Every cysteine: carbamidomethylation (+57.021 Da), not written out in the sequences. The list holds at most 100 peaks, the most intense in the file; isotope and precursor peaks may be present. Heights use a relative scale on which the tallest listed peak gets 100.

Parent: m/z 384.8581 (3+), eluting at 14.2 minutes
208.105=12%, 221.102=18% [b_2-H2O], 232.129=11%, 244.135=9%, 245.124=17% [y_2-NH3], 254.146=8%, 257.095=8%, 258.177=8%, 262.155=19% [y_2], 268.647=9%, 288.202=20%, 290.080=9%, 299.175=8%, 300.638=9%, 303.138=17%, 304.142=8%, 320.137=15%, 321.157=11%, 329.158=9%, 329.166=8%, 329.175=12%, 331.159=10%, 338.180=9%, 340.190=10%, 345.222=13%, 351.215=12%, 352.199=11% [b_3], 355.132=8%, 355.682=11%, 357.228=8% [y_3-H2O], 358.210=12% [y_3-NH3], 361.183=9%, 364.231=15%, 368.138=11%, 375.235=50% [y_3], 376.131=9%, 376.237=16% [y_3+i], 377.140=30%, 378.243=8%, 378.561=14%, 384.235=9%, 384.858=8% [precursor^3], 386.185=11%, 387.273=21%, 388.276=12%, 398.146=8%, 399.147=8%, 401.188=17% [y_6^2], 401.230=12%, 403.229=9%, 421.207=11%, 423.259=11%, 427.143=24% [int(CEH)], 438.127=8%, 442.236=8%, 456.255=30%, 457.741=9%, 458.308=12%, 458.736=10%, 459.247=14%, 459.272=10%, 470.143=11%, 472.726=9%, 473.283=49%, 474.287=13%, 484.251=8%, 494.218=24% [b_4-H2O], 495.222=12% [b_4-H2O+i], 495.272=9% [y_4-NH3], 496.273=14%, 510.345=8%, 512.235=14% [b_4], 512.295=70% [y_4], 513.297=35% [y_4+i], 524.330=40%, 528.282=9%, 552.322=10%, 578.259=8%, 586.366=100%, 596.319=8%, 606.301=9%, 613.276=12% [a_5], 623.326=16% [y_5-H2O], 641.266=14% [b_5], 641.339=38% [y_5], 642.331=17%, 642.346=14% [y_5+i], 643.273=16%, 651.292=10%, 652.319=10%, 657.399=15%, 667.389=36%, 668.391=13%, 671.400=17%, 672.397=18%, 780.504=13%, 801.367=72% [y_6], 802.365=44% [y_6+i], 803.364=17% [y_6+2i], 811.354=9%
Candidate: HTLCEHLSR
How sure: firm
Modified residues: only the fixed ones; Molecular formula: C47H77N17O15S; Matched intensity: 36%; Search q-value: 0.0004; Precursor neutral mass: 1151.552 Da; Residues whose order the peaks leave open: H1-L3, S8-R9

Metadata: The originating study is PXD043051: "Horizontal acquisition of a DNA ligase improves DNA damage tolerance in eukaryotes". Species of origin: Adineta vaga. Sample details: material: whole animal soluble protein extract. Protein digestion was performed with trypsin. Tandem mass spectra were obtained on timsTOF Pro.